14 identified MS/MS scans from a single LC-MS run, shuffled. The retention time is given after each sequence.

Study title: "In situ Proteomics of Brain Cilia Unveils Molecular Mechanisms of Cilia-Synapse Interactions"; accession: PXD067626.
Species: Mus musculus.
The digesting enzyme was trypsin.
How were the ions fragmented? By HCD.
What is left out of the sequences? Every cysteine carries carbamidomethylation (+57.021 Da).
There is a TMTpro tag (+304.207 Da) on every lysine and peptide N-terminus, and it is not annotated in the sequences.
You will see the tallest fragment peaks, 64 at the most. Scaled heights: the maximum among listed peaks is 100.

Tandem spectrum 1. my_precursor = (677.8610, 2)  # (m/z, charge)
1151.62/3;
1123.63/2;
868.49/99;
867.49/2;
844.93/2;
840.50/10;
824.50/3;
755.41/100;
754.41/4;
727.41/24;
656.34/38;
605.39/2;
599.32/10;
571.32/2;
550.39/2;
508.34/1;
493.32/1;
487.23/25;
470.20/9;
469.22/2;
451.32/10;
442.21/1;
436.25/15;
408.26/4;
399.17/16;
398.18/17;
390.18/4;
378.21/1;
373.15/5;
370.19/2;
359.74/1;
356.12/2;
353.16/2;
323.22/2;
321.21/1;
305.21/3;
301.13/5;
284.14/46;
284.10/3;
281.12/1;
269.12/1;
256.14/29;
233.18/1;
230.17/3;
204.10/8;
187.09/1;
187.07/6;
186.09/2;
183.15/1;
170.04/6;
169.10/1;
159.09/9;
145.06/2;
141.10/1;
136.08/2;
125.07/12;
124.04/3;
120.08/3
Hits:
- MYGVLPWNA: 99%
Explained peaks: 204.10: y2, 390.18: y3, 487.23: y4, 436.25: b1, 599.32: b2, 656.34: b3, 755.41: b4, 868.49: b5, 1151.62: b7, 186.09: y2-18, 187.07: y2-17, 373.15: y3-17, 469.22: y4-18, 470.20: y4-17, 408.26: a1, 571.32: a2, 727.41: a4, 840.50: a5, 1123.63: a7, 256.14: internal-PW-28, 284.14: internal-PW, 301.13: internal-WN, 398.18: internal-PWN, 136.08: imm Y, 159.09: imm W, 305.21: cleaved tag
Elution time: 78.8 minutes

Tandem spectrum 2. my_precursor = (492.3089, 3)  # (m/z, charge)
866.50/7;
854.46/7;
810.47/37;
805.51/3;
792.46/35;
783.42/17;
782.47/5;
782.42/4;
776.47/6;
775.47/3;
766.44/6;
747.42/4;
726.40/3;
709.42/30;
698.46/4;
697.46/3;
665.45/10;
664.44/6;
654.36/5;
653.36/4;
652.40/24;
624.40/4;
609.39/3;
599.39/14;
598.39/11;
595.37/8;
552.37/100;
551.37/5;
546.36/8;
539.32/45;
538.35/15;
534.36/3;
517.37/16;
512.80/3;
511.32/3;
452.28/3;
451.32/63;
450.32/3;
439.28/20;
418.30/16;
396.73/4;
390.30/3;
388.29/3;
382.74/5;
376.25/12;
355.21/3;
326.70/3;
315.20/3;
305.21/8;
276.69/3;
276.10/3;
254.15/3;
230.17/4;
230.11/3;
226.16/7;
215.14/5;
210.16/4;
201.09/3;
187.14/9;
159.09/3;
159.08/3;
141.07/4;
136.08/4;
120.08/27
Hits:
- AYLGTITK: 99%
Explained peaks: 451.32: y1, 552.37: y2, 276.69: y2^2+, 665.45: y3, 376.25: b1, 539.32: b2, 652.40: b3, 709.42: b4, 810.47: b5, 534.36: y2-18, 805.51: y5-18, 792.46: b5-18, 511.32: a2, 624.40: a3, 782.47: a5, 141.07: internal-GT-18, 159.08: internal-GT, 187.14: internal-TI-28, 215.14: internal-TI, 136.08: imm Y, 305.21: cleaved tag
Elution time: 54.9 minutes

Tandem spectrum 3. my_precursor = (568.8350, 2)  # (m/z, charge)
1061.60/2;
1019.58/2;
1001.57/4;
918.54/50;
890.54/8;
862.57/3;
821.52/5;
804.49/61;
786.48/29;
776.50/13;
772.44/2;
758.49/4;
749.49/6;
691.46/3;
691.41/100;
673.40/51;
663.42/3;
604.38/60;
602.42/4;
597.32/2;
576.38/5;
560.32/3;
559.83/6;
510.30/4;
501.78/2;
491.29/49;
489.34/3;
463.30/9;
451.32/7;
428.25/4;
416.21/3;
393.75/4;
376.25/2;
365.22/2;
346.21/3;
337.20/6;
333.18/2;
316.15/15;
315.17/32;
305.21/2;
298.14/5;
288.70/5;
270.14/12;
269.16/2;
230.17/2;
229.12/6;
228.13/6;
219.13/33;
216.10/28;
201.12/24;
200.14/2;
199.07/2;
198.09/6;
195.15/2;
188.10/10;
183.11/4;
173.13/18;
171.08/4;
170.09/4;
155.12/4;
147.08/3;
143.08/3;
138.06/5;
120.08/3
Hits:
- WISLNTV: 99%
Explained peaks: 219.13: y2, 333.18: y3, 491.29: b1, 604.38: b2, 691.41: b3, 804.49: b4, 918.54: b5, 1019.58: b6, 201.12: y2-18, 315.17: y3-18, 316.15: y3-17, 428.25: y4-18, 673.40: b3-18, 786.48: b4-18, 1001.57: b6-18, 463.30: a1, 576.38: a2, 663.42: a3, 776.50: a4, 890.54: a5, 559.83: precursor-18^2+, 560.32: precursor-17^2+, 188.10: internal-NT-28, 198.09: internal-NT-18, 200.14: internal-LN-28, 216.10: internal-NT, 228.13: internal-LN, 416.21: internal-SLNT, 305.21: cleaved tag
Elution time: 75.7 minutes

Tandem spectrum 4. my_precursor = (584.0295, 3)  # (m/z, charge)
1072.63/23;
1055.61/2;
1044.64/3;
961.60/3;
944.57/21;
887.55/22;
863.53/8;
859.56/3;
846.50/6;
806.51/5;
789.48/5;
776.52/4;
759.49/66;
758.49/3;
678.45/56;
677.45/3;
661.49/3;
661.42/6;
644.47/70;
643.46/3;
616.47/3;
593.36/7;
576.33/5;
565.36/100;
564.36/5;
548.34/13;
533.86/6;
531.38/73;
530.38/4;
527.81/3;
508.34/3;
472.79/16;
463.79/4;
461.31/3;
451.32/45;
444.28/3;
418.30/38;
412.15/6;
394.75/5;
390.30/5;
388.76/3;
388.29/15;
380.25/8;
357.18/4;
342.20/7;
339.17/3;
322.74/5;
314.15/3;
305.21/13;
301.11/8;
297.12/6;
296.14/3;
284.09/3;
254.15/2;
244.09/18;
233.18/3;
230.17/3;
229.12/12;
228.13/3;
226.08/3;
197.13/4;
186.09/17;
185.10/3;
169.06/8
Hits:
- ILLDQGQLNK: 99%
Explained peaks: 451.32: y1, 565.36: y2, 678.45: y3, 806.51: y4, 863.53: y5, 418.30: b1, 531.38: b2, 644.47: b3, 759.49: b4, 887.55: b5, 944.57: b6, 1072.63: b7, 548.34: y2-17, 661.42: y3-17, 789.48: y4-17, 846.50: y5-17, 1055.61: b7-17, 390.30: a1, 616.47: a3, 859.56: a5, 1044.64: a7, 186.09: internal-QG, 228.13: internal-LN, 229.12: internal-LD, 244.09: internal-DQ, 301.11: internal-DQG, 314.15: internal-QGQ, 342.20: internal-LLD, 357.18: internal-LDQ, 305.21: cleaved tag
Elution time: 64.8 minutes

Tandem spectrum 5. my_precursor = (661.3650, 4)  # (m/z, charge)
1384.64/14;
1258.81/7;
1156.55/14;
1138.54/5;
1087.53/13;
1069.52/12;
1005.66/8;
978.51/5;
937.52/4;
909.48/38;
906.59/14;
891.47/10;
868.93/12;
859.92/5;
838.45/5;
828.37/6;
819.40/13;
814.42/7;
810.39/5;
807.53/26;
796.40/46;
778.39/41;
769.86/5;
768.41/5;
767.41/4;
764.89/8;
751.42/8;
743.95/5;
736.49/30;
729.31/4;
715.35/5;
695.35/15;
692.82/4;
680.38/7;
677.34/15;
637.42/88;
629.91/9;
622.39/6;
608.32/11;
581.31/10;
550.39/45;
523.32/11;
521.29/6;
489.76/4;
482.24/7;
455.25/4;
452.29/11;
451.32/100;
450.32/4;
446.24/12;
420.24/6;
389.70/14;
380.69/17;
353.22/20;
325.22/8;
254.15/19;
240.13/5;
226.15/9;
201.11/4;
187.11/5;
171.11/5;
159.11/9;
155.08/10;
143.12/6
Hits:
- DTSSTLCSPMPGVVVAVSVK: 99%
Explained peaks: 451.32: y1, 550.39: y2, 637.42: y3, 736.49: y4, 807.53: y5, 906.59: y6, 1005.66: y7, 1258.81: y10, 629.91: y10^2+, 743.95: y12^2+, 420.24: b1, 521.29: b2, 608.32: b3, 695.35: b4, 796.40: b5, 909.48: b6, 1069.52: b7, 1156.55: b8, 1384.64: b10, 677.34: b4-18, 778.39: b5-18, 891.47: b6-18, 1138.54: b8-18, 768.41: a5, 143.12: internal-VA-28, 155.08: internal-PG, 159.11: internal-VS-28, 171.11: internal-VA, 187.11: internal-VS, 254.15: internal-PGV, 353.22: internal-PGVV, 452.29: internal-PGVVV, 482.24: internal-PMPGV, 523.32: internal-PGVVVA, 581.31: internal-PMPGVV
Elution time: 74.6 minutes

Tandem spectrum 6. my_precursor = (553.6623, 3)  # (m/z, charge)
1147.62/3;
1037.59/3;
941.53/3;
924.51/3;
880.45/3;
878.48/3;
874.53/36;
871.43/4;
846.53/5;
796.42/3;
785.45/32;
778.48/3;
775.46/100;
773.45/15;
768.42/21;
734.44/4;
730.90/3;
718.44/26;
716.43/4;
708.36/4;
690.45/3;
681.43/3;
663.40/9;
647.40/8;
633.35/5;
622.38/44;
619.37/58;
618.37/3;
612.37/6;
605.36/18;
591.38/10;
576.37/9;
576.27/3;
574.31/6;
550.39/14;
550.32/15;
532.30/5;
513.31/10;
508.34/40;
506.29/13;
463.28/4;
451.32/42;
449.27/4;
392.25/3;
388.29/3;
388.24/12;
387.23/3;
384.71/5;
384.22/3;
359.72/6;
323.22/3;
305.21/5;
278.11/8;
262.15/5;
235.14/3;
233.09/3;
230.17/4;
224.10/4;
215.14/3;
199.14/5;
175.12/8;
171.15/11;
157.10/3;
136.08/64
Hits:
- SGGLVGVYNGK: 99%
Explained peaks: 451.32: y1, 508.34: y2, 622.38: y3, 785.45: y4, 941.53: y6, 392.25: b1, 449.27: b2, 506.29: b3, 619.37: b4, 718.44: b5, 775.46: b6, 874.53: b7, 1037.59: b8, 605.36: y3-17, 768.42: y4-17, 384.71: y4-17^2+, 924.51: y6-17, 591.38: a4, 690.45: a5, 846.53: a7, 157.10: internal-VG, 278.11: internal-YN, 136.08: imm Y, 305.21: cleaved tag
Elution time: 47.6 minutes

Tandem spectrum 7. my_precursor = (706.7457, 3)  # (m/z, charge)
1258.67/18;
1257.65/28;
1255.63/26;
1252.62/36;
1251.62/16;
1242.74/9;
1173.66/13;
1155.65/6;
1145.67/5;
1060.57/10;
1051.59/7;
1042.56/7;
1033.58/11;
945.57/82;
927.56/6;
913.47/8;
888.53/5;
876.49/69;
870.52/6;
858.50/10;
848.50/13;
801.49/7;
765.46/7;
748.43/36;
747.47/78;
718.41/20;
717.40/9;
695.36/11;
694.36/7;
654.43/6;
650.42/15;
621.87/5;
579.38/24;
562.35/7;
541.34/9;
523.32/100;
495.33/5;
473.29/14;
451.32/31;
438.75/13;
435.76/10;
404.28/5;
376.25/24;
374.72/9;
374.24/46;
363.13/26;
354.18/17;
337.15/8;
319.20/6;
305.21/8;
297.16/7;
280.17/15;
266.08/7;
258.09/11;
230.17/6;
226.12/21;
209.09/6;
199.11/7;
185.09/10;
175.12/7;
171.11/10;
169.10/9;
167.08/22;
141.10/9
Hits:
- AFPQQPSLPTPAQK: 99%
Explained peaks: 451.32: y1, 579.38: y2, 650.42: y3, 747.47: y4, 374.24: y4^2+, 945.57: y6, 473.29: y6^2+, 1242.74: y9, 621.87: y9^2+, 376.25: b1, 523.32: b2, 748.43: b4, 876.49: b5, 1060.57: b7, 1173.66: b8, 562.35: y2-17, 927.56: y6-18, 1042.56: b7-18, 1155.65: b8-18, 495.33: a2, 1145.67: a8, 141.10: internal-PA-28, 167.08: internal-PS-18, 169.10: internal-PA, 171.11: internal-PT-28, 185.09: internal-PS, 199.11: internal-PT, 226.12: internal-PQ, 297.16: internal-PAQ, 354.18: internal-PQQ, 305.21: cleaved tag
Elution time: 61.4 minutes

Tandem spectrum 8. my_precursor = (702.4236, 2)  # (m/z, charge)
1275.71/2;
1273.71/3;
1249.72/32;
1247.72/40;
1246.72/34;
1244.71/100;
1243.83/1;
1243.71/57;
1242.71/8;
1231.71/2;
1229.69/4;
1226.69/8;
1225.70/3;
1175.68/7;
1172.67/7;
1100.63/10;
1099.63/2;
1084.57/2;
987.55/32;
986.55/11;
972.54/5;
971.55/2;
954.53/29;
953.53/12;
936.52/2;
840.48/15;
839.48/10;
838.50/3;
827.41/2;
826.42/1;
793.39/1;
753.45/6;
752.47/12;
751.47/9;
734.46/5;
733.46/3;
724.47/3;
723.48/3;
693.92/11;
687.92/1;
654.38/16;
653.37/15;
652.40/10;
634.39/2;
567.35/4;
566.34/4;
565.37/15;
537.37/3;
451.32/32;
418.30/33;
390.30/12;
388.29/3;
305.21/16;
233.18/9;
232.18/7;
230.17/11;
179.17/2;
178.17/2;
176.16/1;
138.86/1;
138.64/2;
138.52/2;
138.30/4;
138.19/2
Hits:
- LFSVSDK: 99%
Explained peaks: 451.32: y1, 566.34: y2, 839.48: y5, 986.55: y6, 418.30: b1, 565.37: b2, 652.40: b3, 751.47: b4, 838.50: b5, 953.53: b6, 634.39: b3-18, 733.46: b4-18, 390.30: a1, 537.37: a2, 723.48: a4, 305.21: cleaved tag
Elution time: 59.8 minutes

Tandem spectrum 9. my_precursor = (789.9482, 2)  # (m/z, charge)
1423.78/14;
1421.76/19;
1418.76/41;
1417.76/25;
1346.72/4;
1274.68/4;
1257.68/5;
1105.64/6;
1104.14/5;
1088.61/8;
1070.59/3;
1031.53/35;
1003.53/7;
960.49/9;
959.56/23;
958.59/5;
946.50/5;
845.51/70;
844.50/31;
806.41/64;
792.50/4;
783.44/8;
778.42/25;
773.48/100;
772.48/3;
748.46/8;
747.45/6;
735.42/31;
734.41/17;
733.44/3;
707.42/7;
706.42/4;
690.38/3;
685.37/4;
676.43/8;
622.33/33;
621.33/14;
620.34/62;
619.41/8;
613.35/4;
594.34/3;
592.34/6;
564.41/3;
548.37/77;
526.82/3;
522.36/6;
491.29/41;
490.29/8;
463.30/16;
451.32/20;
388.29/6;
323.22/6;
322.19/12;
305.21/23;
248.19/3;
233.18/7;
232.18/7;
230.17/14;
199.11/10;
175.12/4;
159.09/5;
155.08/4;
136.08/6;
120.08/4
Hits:
- WEWPGAPK: 99%
Explained peaks: 451.32: y1, 548.37: y2, 619.41: y3, 676.43: y4, 773.48: y5, 959.56: y6, 1088.61: y7, 491.29: b1, 620.34: b2, 806.41: b3, 960.49: b5, 1031.53: b6, 1070.59: y7-18, 463.30: a1, 592.34: a2, 778.42: a3, 1003.53: a6, 155.08: internal-PG, 159.09: imm W, 305.21: cleaved tag
Elution time: 68.3 minutes

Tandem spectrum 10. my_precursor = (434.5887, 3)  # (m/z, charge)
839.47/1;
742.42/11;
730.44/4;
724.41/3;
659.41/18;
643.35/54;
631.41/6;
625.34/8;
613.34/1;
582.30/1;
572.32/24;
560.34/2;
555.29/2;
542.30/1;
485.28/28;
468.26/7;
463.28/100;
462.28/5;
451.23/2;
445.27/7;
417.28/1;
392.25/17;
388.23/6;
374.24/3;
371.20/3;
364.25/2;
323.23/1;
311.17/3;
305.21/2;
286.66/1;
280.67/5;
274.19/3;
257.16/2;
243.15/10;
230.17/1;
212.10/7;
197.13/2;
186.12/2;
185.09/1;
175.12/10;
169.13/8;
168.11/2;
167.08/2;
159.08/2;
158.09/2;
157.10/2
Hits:
- SAPVASPNVR: 99%
Explained peaks: 175.12: y1, 274.19: y2, 388.23: y3, 485.28: y4, 243.15: y4^2+, 572.32: y5, 286.66: y5^2+, 643.35: y6, 742.42: y7, 839.47: y8, 392.25: b1, 463.28: b2, 560.34: b3, 659.41: b4, 730.44: b5, 158.09: y1-17, 257.16: y2-17, 371.20: y3-17, 468.26: y4-17, 555.29: y5-17, 625.34: y6-18, 724.41: y7-18, 445.27: b2-18, 364.25: a1, 631.41: a4, 157.10: internal-SP-28, 159.08: internal-AS, 167.08: internal-SP-18, 169.13: internal-PV-28, 185.09: internal-SP, 197.13: internal-PV, 212.10: internal-PN, 311.17: internal-PNV, 305.21: cleaved tag
Elution time: 18.6 minutes

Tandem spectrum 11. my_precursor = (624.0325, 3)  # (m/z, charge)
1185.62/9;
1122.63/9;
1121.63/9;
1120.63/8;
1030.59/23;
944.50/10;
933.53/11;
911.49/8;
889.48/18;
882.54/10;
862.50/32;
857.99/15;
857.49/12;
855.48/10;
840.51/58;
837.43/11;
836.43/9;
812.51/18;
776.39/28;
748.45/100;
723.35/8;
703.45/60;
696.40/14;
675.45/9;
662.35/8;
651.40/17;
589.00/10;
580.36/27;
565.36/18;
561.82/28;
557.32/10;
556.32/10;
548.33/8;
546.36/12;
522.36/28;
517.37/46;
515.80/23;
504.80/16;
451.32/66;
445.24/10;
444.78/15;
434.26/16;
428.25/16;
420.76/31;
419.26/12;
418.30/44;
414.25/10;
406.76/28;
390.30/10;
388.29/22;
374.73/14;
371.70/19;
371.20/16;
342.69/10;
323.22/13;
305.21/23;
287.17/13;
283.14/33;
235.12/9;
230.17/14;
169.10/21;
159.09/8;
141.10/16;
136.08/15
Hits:
- IVWHPANPAEK: 99%
Explained peaks: 451.32: y1, 580.36: y2, 651.40: y3, 748.45: y4, 374.73: y4^2+, 862.50: y5, 933.53: y6, 1030.59: y7, 515.80: y7^2+, 418.30: b1, 517.37: b2, 703.45: b3, 840.51: b4, 420.76: b4^2+, 504.80: b6^2+, 1122.63: b7, 561.82: b7^2+, 390.30: a1, 675.45: a3, 812.51: a4, 141.10: internal-PA-28, 169.10: internal-PA, 235.12: internal-HP, 283.14: internal-PAN, 159.09: imm W, 305.21: cleaved tag
Elution time: 54.0 minutes

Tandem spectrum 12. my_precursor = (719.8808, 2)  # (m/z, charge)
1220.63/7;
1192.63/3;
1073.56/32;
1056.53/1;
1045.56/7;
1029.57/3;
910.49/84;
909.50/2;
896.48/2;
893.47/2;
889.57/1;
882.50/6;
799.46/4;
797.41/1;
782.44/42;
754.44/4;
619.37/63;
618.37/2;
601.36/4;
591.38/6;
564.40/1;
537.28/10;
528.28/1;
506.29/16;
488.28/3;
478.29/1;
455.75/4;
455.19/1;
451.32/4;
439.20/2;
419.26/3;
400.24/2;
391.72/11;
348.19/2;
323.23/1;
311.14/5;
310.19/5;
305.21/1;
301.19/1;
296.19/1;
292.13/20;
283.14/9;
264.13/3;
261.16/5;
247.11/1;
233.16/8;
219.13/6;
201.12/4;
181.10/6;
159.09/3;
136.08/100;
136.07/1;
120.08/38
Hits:
- NSLYQYFLS: 99%
Explained peaks: 219.13: y2, 419.26: b1, 506.29: b2, 619.37: b3, 782.44: b4, 910.49: b5, 1073.56: b6, 1220.63: b7, 201.12: y2-18, 348.19: y3-18, 488.28: b2-18, 601.36: b3-18, 893.47: b5-17, 1056.53: b6-17, 478.29: a2, 591.38: a3, 754.44: a4, 882.50: a5, 1045.56: a6, 1192.63: a7, 233.16: internal-FL-28, 261.16: internal-FL, 264.13: internal-YQ-28, 283.14: internal-YF-28, 292.13: internal-YQ, 311.14: internal-YF, 439.20: internal-QYF, 455.19: internal-YQY, 120.08: imm F, 136.08: imm Y, 305.21: cleaved tag
Elution time: 77.7 minutes

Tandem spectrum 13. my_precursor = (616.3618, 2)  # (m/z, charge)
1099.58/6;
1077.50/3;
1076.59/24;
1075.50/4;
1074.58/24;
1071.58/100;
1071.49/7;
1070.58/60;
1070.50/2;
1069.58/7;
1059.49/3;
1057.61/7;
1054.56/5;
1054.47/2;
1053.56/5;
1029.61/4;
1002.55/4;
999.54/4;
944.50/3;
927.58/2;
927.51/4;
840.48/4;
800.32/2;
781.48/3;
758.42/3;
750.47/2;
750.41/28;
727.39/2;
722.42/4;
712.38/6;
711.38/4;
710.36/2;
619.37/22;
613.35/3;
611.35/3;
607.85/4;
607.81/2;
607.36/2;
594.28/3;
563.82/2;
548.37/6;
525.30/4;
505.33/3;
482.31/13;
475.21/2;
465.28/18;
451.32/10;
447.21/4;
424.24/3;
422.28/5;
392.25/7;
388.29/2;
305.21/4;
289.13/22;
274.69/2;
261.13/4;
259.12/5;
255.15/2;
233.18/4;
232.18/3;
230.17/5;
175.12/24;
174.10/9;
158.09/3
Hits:
- SLNMPPLR: 99%
Explained peaks: 175.12: y1, 482.31: y4, 613.35: y5, 727.39: y6, 840.48: y7, 392.25: b1, 505.33: b2, 619.37: b3, 750.41: b4, 1057.61: b7, 158.09: y1-17, 465.28: y4-17, 710.36: y6-17, 722.42: a4, 1029.61: a7, 607.36: precursor-18^2+, 607.85: precursor-17^2+, 305.21: cleaved tag
Elution time: 50.7 minutes

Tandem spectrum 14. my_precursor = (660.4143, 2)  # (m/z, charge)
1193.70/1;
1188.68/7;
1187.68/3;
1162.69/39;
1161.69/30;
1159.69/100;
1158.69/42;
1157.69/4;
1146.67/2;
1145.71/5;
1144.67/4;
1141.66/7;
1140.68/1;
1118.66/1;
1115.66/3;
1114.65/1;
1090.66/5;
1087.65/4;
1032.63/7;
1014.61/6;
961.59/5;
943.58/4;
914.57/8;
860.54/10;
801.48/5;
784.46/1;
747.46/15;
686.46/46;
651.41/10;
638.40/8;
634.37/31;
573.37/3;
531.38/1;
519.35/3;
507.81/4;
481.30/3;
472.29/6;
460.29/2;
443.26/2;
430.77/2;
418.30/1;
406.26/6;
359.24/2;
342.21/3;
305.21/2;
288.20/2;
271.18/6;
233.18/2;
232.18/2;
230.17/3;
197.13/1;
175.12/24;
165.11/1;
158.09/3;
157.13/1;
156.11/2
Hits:
- TIDILTAIR: 99%
Explained peaks: 175.12: y1, 288.20: y2, 359.24: y3, 460.29: y4, 573.37: y5, 686.46: y6, 801.48: y7, 914.57: y8, 406.26: b1, 519.35: b2, 634.37: b3, 747.46: b4, 860.54: b5, 961.59: b6, 1032.63: b7, 1145.71: b8, 158.09: y1-17, 271.18: y2-17, 342.21: y3-17, 443.26: y4-17, 784.46: y7-17, 943.58: b6-18, 1014.61: b7-18, 651.41: precursor-18^2+, 305.21: cleaved tag
Elution time: 72.9 minutes